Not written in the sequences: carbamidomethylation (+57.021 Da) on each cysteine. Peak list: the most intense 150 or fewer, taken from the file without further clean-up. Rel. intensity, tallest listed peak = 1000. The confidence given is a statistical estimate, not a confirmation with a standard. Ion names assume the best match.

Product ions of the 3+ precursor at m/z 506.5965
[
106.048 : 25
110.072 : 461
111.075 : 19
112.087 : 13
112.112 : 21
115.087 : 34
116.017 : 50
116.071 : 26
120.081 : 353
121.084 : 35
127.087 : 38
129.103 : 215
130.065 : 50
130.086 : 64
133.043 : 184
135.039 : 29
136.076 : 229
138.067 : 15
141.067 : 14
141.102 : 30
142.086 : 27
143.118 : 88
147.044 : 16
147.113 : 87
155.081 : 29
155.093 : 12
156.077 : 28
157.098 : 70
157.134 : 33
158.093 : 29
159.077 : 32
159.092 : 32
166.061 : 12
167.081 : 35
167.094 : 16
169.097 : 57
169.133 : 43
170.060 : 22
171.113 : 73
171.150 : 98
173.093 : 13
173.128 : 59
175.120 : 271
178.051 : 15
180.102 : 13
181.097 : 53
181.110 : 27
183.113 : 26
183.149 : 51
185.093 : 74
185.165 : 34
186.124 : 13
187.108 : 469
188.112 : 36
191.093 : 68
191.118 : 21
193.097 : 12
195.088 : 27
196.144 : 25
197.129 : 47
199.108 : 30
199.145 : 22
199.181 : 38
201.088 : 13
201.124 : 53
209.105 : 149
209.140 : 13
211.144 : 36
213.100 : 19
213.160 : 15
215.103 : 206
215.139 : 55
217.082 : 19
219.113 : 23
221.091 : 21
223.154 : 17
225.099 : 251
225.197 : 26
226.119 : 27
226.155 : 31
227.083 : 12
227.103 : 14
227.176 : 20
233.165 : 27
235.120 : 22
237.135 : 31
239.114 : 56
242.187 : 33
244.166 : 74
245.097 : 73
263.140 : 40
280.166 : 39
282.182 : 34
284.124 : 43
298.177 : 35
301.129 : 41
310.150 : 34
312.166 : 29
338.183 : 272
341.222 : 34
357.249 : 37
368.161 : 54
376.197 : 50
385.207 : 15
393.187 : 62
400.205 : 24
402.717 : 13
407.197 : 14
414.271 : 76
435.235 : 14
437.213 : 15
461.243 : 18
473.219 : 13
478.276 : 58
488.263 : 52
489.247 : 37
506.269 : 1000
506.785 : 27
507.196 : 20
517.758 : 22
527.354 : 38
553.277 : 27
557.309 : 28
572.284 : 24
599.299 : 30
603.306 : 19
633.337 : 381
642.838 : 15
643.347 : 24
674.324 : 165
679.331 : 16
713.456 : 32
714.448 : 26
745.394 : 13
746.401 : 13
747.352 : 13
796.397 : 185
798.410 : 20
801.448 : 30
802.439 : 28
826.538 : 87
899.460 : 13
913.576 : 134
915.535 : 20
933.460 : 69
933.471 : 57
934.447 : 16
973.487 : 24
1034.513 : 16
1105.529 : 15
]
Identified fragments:
Imm-H	110.072
Imm-H iso1	111.075
Imm-R-NH3	112.087
Imm-F	120.081
Imm-F iso1	121.084
Imm-Y	136.076
y(1)-NH3	158.093
y(1)	175.120
a(2)	187.108
a(2) iso1	188.112
b(2)	215.103
y(3)++	219.113
int(ATH)	310.150
y(11)+++	435.235
y(3)	437.213
int(ATHY)	473.219
y(8)++	517.758
y(9)++	553.277
y(5)	633.337
y(6)	796.397
y(7)	933.460
y(8)	1034.513
Best match: DVVVATHYPVFDR
Conf.: 0.99
Next best: -
Modified residues: none | Calculated monoisotopic mass: 1516.7674 Da | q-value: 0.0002 | Protein: Gamma-glutamylputrescine oxidoreductase (puuB1, A0ABY3YVJ4) | Order not shown by the fragments: D1-V2, P9-V10, F11-D12

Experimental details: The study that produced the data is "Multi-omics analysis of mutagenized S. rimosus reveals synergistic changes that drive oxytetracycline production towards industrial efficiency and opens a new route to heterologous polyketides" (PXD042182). In terms of species, the sample is from Streptomyces rimosus subsp. rimosus. Sample conditions: material: cells. Enzyme used for proteolysis: trypsin. MS used: Q Exactive HF. Fragments with a clear isotope pattern were recalculated as singly charged ions.